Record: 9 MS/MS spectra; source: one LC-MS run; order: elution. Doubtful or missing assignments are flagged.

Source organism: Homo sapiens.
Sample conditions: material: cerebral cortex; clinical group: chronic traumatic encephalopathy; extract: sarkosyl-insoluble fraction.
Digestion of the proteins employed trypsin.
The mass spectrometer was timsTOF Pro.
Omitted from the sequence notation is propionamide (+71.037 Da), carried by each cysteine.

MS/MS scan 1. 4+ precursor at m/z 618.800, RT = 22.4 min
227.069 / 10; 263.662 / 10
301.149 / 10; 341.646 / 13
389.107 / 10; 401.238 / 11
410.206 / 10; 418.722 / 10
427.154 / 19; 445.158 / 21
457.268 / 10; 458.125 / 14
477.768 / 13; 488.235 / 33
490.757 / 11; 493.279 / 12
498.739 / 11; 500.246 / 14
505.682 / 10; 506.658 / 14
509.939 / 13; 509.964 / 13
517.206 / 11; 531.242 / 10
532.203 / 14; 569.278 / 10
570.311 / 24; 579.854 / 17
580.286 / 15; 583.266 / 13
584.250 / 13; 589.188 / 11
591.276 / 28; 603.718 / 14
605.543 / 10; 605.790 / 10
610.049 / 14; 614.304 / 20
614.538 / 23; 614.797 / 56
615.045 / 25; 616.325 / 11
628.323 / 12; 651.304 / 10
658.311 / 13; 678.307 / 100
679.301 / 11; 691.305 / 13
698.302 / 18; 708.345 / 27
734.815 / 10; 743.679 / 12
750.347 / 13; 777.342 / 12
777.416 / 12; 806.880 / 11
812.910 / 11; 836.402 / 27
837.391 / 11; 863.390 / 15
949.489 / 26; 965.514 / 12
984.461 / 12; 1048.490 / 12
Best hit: unassigned
Precursor neutral mass: 2471.171 Da

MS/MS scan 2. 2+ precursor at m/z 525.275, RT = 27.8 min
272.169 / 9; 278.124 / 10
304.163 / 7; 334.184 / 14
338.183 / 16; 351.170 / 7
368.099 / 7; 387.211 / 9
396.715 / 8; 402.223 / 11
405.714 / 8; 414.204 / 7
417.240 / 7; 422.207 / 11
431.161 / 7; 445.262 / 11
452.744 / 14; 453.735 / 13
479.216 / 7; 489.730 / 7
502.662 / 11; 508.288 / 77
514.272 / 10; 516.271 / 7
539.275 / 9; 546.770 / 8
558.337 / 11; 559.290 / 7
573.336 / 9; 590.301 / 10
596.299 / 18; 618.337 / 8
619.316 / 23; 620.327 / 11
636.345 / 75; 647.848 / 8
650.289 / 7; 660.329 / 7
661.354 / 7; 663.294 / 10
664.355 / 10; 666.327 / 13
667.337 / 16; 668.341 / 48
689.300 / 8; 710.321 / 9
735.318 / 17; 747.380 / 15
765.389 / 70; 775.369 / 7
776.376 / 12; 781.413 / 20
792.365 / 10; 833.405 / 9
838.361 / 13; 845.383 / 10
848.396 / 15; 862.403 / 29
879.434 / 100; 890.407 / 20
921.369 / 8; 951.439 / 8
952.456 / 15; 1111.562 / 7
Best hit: GINEQGLYR (98%)
Bonds covered: 5 of 8
Taxon: Homo sapiens
Precursor neutral mass: 1048.535 Da
Peak assignments:
338.183: y2
508.288: y4
516.271: parent-H2O^2
619.316: y5-NH3
636.345: y5
747.380: y6-H2O
765.389: y6
862.403: y7-NH3
879.434: y7

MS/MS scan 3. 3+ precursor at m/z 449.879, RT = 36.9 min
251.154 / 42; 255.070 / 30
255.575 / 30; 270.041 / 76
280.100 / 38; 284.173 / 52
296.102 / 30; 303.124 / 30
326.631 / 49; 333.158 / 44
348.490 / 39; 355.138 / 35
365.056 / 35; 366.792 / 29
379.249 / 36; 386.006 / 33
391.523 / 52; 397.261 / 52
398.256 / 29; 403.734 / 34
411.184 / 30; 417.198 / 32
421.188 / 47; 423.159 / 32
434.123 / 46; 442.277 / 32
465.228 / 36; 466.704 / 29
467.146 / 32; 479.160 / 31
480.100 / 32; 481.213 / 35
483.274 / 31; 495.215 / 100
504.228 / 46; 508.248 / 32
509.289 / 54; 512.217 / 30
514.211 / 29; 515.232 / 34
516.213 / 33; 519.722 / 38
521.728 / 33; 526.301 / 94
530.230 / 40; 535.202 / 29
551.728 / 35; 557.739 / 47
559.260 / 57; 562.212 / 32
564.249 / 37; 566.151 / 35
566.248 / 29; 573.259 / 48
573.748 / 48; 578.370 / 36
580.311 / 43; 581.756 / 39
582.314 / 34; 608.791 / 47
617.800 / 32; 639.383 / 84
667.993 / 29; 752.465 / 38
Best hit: none found
Precursor neutral mass: 1346.615 Da

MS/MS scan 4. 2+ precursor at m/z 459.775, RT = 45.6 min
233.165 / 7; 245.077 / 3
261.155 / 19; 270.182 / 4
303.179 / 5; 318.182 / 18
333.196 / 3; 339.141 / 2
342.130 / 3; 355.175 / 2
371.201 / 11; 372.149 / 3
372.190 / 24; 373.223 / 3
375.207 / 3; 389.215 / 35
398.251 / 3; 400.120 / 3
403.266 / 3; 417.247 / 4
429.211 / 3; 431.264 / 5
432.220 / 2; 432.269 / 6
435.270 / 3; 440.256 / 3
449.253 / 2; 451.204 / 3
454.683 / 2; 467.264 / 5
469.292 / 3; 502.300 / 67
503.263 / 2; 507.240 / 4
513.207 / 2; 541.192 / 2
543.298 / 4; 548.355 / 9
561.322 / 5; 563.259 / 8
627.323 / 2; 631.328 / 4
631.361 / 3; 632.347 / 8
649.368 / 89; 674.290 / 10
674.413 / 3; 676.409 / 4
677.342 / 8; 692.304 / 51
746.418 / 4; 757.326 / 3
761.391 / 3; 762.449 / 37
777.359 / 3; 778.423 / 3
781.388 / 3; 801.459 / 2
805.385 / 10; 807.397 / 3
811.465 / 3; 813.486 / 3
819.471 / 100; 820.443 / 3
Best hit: unassigned
Precursor neutral mass: 917.535 Da

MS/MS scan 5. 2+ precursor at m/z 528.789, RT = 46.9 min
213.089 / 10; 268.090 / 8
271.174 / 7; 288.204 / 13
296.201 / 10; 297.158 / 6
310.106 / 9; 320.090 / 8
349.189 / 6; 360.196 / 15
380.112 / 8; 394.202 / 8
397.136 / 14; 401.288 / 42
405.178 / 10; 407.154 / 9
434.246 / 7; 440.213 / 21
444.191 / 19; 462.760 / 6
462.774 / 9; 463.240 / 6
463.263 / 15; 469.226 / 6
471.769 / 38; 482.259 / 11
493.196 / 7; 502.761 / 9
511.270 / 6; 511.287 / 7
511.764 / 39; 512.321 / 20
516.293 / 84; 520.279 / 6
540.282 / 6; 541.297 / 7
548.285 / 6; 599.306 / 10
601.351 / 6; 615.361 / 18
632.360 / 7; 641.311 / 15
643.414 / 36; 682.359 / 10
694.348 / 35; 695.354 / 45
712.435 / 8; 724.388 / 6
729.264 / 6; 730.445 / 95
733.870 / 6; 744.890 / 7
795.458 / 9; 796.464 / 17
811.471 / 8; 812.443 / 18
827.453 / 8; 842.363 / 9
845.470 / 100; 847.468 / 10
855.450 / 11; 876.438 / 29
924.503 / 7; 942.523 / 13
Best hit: NPDSLELIR (95%)
Bonds covered: 6 of 8
Taxon: Homo sapiens
Precursor neutral mass: 1055.563 Da
Peak assignments:
271.174: y2-NH3
288.204: y2
310.106: b3-NH3
397.136: b4-NH3
401.288: y3
462.760: y8-H2O^2
471.769: y8^2
512.321: y4-H2O
520.279: parent-NH3^2
643.414: y5
712.435: y6-H2O
730.445: y6
827.453: y7-H2O
845.470: y7
924.503: y8-H2O
942.523: y8

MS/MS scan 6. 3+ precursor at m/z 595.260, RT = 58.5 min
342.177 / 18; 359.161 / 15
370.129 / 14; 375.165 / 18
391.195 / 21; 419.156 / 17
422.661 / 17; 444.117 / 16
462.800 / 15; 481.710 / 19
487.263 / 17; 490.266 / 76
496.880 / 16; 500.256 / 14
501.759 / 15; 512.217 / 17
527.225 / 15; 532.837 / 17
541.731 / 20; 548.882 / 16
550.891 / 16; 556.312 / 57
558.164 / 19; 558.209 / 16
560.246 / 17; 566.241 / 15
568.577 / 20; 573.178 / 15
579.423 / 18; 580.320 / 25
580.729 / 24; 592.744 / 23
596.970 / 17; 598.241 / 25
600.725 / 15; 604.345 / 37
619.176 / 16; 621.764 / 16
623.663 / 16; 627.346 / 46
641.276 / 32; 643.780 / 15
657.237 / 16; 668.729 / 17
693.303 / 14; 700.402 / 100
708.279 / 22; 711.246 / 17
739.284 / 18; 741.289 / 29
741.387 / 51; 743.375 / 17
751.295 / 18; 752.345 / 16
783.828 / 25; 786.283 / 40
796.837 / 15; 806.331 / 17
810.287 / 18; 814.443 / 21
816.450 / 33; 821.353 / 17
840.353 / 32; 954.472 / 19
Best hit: not identified
Precursor neutral mass: 1782.758 Da

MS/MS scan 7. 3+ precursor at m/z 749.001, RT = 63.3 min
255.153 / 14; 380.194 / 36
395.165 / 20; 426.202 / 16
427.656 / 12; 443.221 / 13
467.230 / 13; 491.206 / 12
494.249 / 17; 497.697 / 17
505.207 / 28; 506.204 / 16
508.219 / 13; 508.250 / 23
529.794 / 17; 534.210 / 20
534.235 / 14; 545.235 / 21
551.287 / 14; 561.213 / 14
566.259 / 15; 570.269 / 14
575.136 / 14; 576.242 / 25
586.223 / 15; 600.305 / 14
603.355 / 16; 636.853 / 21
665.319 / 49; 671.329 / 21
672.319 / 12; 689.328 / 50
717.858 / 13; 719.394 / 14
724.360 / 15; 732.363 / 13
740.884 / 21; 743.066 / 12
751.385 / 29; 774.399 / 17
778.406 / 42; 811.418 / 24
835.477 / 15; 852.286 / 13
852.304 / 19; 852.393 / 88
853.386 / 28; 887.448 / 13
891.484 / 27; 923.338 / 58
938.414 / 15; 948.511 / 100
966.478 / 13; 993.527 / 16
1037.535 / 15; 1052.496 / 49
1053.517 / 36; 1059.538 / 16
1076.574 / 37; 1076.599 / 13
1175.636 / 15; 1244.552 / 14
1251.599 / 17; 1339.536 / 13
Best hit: no peptide assigned
Precursor neutral mass: 2243.981 Da

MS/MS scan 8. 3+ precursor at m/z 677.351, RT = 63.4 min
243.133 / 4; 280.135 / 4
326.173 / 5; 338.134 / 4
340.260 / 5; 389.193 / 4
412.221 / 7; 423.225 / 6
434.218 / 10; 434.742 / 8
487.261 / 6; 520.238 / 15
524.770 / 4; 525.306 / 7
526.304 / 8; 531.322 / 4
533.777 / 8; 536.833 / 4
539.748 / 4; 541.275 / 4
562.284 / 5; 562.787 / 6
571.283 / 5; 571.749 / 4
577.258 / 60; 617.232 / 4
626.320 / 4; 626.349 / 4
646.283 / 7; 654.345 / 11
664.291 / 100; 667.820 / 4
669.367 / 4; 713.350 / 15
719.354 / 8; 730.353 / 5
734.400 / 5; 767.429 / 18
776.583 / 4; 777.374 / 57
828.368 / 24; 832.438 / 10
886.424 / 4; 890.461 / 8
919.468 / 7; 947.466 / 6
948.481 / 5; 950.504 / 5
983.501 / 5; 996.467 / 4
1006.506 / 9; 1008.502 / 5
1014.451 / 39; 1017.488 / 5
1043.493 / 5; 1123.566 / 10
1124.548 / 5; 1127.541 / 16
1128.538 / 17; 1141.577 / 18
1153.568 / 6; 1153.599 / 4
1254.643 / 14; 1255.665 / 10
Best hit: unassigned
Precursor neutral mass: 2029.031 Da
Seems to contain ions of: SLFSSIGEVESAK/2 at m/z 677.35, with y7 719.354, y8 832.438, y9 919.468, y10 1006.506, y11 1153.568

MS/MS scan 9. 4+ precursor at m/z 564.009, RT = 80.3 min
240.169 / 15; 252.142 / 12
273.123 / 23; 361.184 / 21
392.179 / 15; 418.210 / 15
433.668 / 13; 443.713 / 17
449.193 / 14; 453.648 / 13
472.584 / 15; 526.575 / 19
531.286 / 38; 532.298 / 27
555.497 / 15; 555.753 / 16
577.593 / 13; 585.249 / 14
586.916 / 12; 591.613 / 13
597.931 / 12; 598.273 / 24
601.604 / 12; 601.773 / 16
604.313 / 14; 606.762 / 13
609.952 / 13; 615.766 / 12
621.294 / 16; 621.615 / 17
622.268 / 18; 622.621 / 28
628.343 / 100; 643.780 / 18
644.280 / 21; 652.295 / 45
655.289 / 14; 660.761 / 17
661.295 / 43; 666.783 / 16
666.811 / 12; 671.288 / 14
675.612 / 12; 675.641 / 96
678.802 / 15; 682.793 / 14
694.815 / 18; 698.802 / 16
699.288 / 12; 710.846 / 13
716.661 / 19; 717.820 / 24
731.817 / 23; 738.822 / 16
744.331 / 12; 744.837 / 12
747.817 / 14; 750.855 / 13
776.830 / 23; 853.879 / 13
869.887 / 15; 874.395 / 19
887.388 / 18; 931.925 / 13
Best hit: no reliable match
Precursor neutral mass: 2252.007 Da